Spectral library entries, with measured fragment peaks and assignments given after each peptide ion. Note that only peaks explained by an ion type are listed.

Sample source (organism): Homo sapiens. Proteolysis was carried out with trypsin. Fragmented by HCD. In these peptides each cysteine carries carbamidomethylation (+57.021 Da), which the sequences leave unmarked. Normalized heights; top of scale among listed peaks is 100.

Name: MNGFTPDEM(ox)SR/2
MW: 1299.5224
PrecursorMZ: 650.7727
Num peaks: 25
120.081 10 F immonium
172.071 3 internal NG
175.119 3 y1
221.129 2 internal FT-28
229.064 7 b2-17
246.091 17 b2
249.124 2 internal FT
285.103 2 b3-18
303.113 19 b3
306.146 3 internal GFT
319.141 3 internal NGF
345.187 2 y3-64
375.660 10 y6^2+
426.183 3 y7^2+
474.235 4 y4-64
534.204 3 b5-17
538.232 13 y4
641.763 7 p-18^2+
653.257 8 y5
686.311 56 y6-64
750.311 100 y6
787.361 22 y7-64
851.360 42 y7
934.425 7 y8-64
1055.446 16 y9
Est. probability: 0.99

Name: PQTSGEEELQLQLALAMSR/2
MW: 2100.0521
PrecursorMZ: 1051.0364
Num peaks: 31
175.120 33 y1
198.124 22 a2
226.120 100 b2
262.152 22 y2
327.167 41 b3
393.194 35 y3
414.205 13 b4
464.232 65 y4
557.305 17 y10-17^2+
577.314 45 y5
600.266 19 b6
648.353 60 y6
729.313 18 b7
761.433 50 y7
858.352 24 b8
889.501 68 y8
971.434 19 b9
1002.579 55 y9
1042.031 40 p-18^2+
1042.531 77 p-17^2+
1099.501 18 b10
1113.622 8 y10-17
1130.646 74 y10
1212.594 20 b11
1243.732 49 y11
1340.627 9 b12
1372.768 37 y12
1501.814 34 y13
1687.903 29 y15
1774.911 39 y16
1875.957 49 y17
Est. probability: 0.99

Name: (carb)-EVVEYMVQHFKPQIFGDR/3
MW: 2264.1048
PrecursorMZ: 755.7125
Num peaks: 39
102.055 17 E immonium
110.071 3 H immonium
136.075 3 Y immonium
145.061 22 a1
171.149 9 internal VV-28
173.055 100 b1
175.119 22 y1
199.144 4 internal VV
201.123 15 internal VE-28
226.119 6 internal PQ
229.118 18 internal VE
244.129 9 a2
272.124 80 b2
285.134 6 internal HF
293.113 6 internal EY
295.110 3 internal YM
328.186 10 internal VVE
347.167 3 y3
371.192 24 b3
392.181 5 internal VEY
413.228 4 internal HFK
424.153 6 internal EYM
494.235 9 y4
500.235 15 b4
523.221 5 internal VEYM
607.318 5 y5
622.828 3 y10^2+
663.297 5 b5
801.914 6 y13^2+
832.432 52 y7
883.447 8 y14^2+
883.947 10 y14^2+ iso1
947.968 9 y15^2+
948.467 15 y15^2+ iso1
960.524 16 y8
997.502 10 y16^2+
1107.594 15 y9
1244.651 10 y10
1372.709 3 y11
Est. probability: 0.99